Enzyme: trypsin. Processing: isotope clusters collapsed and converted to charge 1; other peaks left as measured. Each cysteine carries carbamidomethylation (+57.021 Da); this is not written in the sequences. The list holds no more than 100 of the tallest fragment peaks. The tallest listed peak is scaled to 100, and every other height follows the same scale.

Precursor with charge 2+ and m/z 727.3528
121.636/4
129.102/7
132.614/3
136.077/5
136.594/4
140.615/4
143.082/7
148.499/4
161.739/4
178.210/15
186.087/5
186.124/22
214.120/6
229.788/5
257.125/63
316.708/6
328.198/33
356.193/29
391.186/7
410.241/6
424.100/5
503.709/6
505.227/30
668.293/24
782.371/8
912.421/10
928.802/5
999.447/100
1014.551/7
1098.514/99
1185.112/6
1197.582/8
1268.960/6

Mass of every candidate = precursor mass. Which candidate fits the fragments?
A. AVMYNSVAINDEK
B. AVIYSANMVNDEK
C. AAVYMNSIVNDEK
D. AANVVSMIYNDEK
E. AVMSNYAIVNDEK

Result: D, AANVVSMIYNDEK. Matching the b and y ions to the spectrum gives 2 for A, 2 for B, 3 for C, 10 for D and 2 for E.

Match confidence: very strong
Matched peaks:
999.447 y8
1098.514 y9
257.125 b3
328.198 a4
505.227 y4
356.193 b4
668.293 y5
186.124 int(NV-CO)
912.421 y7
1197.582 y10
129.102 y1-H2O
143.082 b2
391.186 y3
214.120 int(NV)
186.087 int(AN)
136.077 imm(Y)